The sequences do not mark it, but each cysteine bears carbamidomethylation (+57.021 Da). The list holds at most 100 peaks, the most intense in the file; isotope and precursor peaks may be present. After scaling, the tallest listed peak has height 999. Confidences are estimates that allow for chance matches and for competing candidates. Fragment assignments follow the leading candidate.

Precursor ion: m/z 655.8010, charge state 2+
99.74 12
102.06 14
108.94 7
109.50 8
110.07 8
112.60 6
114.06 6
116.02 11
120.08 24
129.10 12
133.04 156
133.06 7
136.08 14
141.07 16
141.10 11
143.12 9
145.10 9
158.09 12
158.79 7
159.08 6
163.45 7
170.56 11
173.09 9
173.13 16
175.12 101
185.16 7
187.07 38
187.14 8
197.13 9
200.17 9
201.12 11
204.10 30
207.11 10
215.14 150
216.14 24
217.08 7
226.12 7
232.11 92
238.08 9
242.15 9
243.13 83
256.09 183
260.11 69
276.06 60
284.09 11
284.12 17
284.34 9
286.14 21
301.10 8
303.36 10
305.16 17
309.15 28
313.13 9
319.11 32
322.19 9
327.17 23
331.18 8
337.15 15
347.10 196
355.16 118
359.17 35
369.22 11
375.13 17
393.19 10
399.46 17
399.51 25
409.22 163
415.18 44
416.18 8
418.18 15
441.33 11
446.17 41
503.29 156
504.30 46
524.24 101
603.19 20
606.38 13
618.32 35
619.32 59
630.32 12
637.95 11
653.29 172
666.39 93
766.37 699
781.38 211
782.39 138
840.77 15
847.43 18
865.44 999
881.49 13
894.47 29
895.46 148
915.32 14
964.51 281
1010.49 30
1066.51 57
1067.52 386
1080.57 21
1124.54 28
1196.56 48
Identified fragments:
175.12 y(1)
322.19 y(2)
409.22 y(3)
524.24 y(4)
653.29 y(5)
766.37 y(6)
865.44 y(7)
964.51 y(8)
1124.54 y(9)
187.07 b(2)
347.10 b(3)
446.17 b(4)
158.09 y(1)-NH3
305.16 y(2)-NH3
847.43 y(7)-H2O
159.08 a(2)
319.11 a(3)
418.18 a(4)
232.11 internal CV-CO
260.11 internal CV
276.06 internal DC
359.17 internal CVV
375.13 internal DCV
102.06 imm(E)
120.08 imm(F)
133.04 imm(C(cam))
Proposed peptides:
  ADCVVIEDSFR (prob. 90%)
Modifications: only the fixed ones | Elemental formula: C55H87N15O20S | Calculated mass: 1309.5973 Da | Precursor mass error: -7.5 ppm | Intensity explained: 56% | Backbone bonds with an ion: 9 of 10 | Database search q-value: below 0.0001 | Neutral mass: 1309.587 Da | Residues whose order the peaks leave open: A1-D2
Apparently also in the isolation window: LEGDIYDLSQR [z=2] - b(2) 243.13, b(4) 415.18, y(4) 503.29, y(5) 618.32, y(6) 781.38, y(7) 894.47, y(9) 1066.51

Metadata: The sample was obtained from Schistosoma mansoni. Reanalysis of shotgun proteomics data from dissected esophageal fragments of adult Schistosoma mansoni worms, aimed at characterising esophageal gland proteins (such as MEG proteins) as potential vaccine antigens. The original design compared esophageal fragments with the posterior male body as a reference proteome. Conditions of this sample: material: esophageal fragment of adult worm; time: adult, 45 days after mouse infection. Enzyme: trypsin. Analysis was carried out on Q Exactive HF.